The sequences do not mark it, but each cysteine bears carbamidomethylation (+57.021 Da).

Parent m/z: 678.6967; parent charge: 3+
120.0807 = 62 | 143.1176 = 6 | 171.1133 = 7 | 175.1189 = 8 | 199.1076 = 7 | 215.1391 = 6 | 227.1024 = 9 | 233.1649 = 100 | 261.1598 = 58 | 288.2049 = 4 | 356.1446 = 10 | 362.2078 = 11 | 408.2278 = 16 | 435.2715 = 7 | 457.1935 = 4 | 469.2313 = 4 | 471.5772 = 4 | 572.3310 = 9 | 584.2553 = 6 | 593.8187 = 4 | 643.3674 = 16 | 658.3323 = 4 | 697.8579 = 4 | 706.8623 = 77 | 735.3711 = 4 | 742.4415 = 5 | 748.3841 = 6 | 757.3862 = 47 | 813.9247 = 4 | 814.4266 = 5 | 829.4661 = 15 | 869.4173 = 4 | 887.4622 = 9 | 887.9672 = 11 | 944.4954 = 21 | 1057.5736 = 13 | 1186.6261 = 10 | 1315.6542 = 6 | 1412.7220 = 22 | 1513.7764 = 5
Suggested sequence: FIFITPEELDSVAHFIR, 99%
Mods: none
Chemical formula: C97H144N22O26
Monoisotopic mass: 2033.0622 Da
Precursor mass error: +3.0 ppm
Intensity explained: 98%
Bonds covered: 15 of 16
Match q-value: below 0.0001
Ions assigned: 120.0807 F immonium, 143.1176 VA-CO internal, 171.1133 VA internal, 175.1189 y1, 199.1076 TP internal, 215.1391 IT internal, 227.1024 PE internal, 233.1649 a2, 261.1598 b2, 288.2049 y2, 356.1446 PEE internal, 362.2078 FIT internal, 408.2278 b3, 435.2715 y3, 457.1935 TPEE internal, 469.2313 PEEL internal, 572.3310 y4, 584.2553 PEELD internal, 593.8187 y10++, 643.3674 y5, 658.3323 y11++, 697.8579 y12-H2O++, 706.8623 y12++, 742.4415 y6, 748.3841 y13-H2O++, 757.3862 y13++, 813.9247 y14++, 814.4266 y14++ isotope, 829.4661 y7, 887.4622 y15++, 887.9672 y15++ isotope, 944.4954 y8, 1057.5736 y9, 1186.6261 y10, 1315.6542 y11, 1412.7220 y12, 1513.7764 y13

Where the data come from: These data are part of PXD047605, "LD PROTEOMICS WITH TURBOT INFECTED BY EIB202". Material from Scophthalmus maximus was analysed. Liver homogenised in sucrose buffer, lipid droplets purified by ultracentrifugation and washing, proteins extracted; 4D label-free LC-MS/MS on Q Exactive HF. Conditions of this sample: material: liver lipid droplets; time: 48 hours post-injection; treatment: PBS injection (control). The digesting enzyme was trypsin. Mass spectrometer Q Exactive HF, fragmentation HCD.